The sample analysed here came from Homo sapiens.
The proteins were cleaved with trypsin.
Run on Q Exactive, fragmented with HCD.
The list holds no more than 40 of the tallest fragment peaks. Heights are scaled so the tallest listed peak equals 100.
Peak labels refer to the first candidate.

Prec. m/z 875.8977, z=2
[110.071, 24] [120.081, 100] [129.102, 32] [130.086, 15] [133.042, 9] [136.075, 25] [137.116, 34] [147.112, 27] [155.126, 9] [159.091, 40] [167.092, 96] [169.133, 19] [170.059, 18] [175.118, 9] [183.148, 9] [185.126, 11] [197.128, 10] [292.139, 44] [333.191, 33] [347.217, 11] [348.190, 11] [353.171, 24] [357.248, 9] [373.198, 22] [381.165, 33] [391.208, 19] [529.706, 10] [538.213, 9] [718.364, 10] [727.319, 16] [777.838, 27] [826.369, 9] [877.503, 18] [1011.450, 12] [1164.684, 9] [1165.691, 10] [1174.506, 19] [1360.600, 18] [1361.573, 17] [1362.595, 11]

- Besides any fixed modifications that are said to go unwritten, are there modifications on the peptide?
  The answer is yes: carbamidomethylation on H3 and carbamidomethylation on C9.

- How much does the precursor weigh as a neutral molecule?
  First m/z − 1.00728, then × 2: 1749.781 Da.

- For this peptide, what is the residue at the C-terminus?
  That is lysine (K).

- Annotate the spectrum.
  - 147.112: y1
- 333.191: y2
- 727.319: y5
- 1011.450: y7
- 1174.506: y8
- 1360.600: y9
- 777.838: y10 2+
- 826.369: y11 2+
- 197.128: b2
- 391.208: b3
- 129.102: y1-H2O
- 130.086: y1-NH3
- 373.198: b3-H2O
- 169.133: a2
- 292.139: internal-PH[Carbamidomethyl]
- 353.171: internal-H[Carbamidomethyl]W-CO
- 381.165: internal-H[Carbamidomethyl]W
- 110.071: imm. H
- 120.081: imm. F
- 133.042: imm. C(cam)
- 136.075: imm. Y
- 159.091: imm. W

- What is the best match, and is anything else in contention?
  VPH[Carbamidomethyl]WYHFSC[Carbamidomethyl]FWK
Confidence: fairly high
Could also be: none close

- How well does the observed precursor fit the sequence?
  We calculate m/z 875.9010, so the error is -3.8 ppm.

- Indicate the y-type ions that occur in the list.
  y1, y2, y5, y7, y8, y9, y10 and y11.